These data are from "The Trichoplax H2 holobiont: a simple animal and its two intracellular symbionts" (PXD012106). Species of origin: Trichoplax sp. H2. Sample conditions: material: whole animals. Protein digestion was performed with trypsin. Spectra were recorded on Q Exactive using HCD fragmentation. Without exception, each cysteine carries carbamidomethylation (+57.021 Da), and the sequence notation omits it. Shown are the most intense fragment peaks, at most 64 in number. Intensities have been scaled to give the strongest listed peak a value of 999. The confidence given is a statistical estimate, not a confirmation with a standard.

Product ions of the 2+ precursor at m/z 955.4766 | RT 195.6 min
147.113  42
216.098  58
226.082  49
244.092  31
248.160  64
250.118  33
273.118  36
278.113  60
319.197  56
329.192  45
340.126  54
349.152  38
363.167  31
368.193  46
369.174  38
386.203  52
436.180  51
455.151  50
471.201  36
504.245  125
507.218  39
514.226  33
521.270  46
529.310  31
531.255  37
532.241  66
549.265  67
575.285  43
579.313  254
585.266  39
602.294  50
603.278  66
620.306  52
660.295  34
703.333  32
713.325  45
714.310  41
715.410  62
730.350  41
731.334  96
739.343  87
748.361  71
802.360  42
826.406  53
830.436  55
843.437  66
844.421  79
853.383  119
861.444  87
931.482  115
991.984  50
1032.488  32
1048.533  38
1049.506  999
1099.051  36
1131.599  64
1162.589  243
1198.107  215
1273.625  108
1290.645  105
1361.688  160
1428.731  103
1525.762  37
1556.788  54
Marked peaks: y1 +K 147.11 | y2 +T 248.16 | y3 +A 319.20 | y5 +PY 579.31 | y6 +C 739.34 | y7 +N 853.38 | y9 +PV 1049.51 | y10 +L 1162.59 | y11 +Q 1290.65 | y12 +A 1361.69 | b4 386.20 | b5 +Y 549.27 | b6 +A 620.31 | b7 +Q 748.36 | b8 +L 861.44 | y9-NH3 1032.49 | y11-NH3 1273.63 | b4-H2O 368.19 | b4-NH3 369.17 | b5-H2O 531.26 | b5-NH3 532.24 | b6-H2O 602.29 | b6-NH3 603.28 | b7-H2O 730.35 | b7-NH3 731.33 | b8-H2O 843.44 | b8-NH3 844.42 | a5 521.27 | internal TN 216.10 | internal NY-CO 250.12 | internal GTN 273.12 | internal NY 278.11 | internal NYA 349.15 | internal YAQ 363.17 | internal GTNY 436.18 | internal PVNC 471.20
Proposed sequence: LGTNYAQLPVNCPYATK (prob. 99%)
Elemental formula: C85H132N22O26S; Precursor error: -0.9 ppm; Intensity explained: 69%; Cleavages seen: 11 of 16; Neutral mass: 1908.939 Da; Residues the ladder does not order: L1-N4, P9-V10, P13-Y14